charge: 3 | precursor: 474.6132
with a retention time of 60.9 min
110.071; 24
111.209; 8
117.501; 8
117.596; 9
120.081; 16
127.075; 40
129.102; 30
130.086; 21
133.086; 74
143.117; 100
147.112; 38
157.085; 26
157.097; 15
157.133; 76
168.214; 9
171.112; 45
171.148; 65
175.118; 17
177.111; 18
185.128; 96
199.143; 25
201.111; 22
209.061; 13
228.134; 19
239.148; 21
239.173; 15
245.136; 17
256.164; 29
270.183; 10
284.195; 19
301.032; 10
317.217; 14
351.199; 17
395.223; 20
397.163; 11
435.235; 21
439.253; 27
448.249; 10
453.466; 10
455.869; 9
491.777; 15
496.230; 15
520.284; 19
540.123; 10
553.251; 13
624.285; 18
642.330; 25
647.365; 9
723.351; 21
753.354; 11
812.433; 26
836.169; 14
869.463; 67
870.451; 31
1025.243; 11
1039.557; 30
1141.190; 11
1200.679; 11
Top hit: LAVVGLGGLGHMAVK (confidence 0.99)
Modified residues: none; Theoretical neutral mass: 1420.8224 Da; Precursor mass error: -3.3 ppm; Explained intensity: 41%; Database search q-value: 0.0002; Protein match: Alcohol dehydrogenase, NADP-dependent (adhC, A0A0K2GIJ3); Protein positions: 178-192; Species: Nitrospira moscoviensis; Neutral mass: 1420.818 Da; Residues whose order the peaks leave open: L1-A2, G8-L9, G10-M12, A13-V14
Matched peaks: y1 +K = 147.112, y3 +AV = 317.217, y6 +GHM = 642.330, y8 +GL = 812.433, y9 +G = 869.463, y9^2+ = 435.235, y10^2+ +L = 491.777, y11 +G = 1039.557, y11^2+ = 520.284, b2 +LA = 185.128, b3 +V = 284.195, y1-18 = 129.102, y1-17 = 130.086, a2 = 157.133, int GLG = 228.134, int VVG = 256.164, int GHMA = 397.163, H immonium = 110.071

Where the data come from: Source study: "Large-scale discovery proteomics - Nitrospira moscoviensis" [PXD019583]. Source organism: Nitrospira moscoviensis. Conditions of this sample: run type: fraction series; strain: M-1; genome: NZ_CP011801.1; material: cells; medium: NOB mineral salts medium with nitrite; setting: membrane bioreactor, steady state; extract: soluble protein fraction, high pH reversed-phase fractionated; fraction: high pH fraction 7. The digest was prepared with trypsin. Which instrument? Q Exactive.